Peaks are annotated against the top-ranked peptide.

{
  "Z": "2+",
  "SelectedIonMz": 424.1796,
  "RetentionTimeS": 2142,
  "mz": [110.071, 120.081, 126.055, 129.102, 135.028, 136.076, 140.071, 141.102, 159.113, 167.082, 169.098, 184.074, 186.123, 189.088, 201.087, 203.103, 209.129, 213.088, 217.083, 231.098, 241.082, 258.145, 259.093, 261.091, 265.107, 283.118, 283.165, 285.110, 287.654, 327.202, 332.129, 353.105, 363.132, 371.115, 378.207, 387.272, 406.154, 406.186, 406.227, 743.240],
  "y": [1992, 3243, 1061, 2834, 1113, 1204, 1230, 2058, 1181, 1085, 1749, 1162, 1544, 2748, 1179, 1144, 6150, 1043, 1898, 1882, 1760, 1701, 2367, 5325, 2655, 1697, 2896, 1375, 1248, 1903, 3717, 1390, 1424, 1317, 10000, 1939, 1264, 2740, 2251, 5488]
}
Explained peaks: a2 at 231.10, b2-H2O at 241.08, y3 at 258.15, b2 at 259.09
Best hit: EEMEAPAA, moderate

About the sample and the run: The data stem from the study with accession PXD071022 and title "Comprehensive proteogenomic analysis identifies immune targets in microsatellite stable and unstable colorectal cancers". The sample under study is from Homo sapiens. Sample details: material: primary tumor tissue (large intestine); clinical group: colorectal adenocarcinoma; extract: HLA class I peptides (W6/32 immunoprecipitation). These are peptides measured without any protease digest. The mass spectrometer used for acquisition was Orbitrap Ascend.